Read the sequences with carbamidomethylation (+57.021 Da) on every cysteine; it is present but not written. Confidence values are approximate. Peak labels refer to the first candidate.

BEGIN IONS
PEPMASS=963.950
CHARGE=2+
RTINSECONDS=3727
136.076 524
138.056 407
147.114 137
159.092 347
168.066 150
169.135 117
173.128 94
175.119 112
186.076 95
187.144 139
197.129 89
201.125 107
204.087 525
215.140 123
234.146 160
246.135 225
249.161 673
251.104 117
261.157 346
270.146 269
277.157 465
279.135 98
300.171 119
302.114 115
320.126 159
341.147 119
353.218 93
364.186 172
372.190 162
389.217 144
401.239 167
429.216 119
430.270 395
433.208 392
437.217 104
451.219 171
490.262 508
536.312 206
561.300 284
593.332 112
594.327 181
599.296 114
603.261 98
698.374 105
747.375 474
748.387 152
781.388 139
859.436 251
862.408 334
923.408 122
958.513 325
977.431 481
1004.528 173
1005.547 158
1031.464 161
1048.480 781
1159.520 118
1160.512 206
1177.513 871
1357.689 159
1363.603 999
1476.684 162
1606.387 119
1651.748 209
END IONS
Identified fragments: immonium Y (136.076) | y1 (147.114) | immonium W (159.092) | int. SL-CO (173.128) | int. SL (201.125) | a2 (249.161) | int. YS (251.104) | y3 (261.157) | b2 (277.157) | int. LW (300.171) | int. DW (302.114) | b3 (364.186) | y4-NH3 (372.190) | y4 (389.217) | int. LWE (429.216) | b4-H2O (433.208) | b4 (451.219) | y5 (490.262) | y6 (561.300) | y7 (747.375) | y8 (862.408) | y9 (977.431) | y10 (1048.480) | y11-H2O (1159.520) | y11 (1177.513) | y12 (1363.603) | y13 (1476.684)
Top candidate: IYSSLWEADDWATQGGK
Match confidence: 0.99
Theoretical neutral mass: 1925.8796 Da; Matched intensity: 59%; Bond coverage: 14 of 16; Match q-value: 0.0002; Residues the ladder does not order: I1-Y2

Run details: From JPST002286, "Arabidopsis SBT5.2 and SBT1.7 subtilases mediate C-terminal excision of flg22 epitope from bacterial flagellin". Recorded for this sample: organism: Arabidopsis thaliana; strain: Columbia; material: submerged culture medium; genotype: wild type; medium: B5 liquid medium with 1% sucrose; extract: Lys-C/trypsin digest. Protease: trypsin. Mass spectrometer: Q Exactive. Fragmentation method: HCD.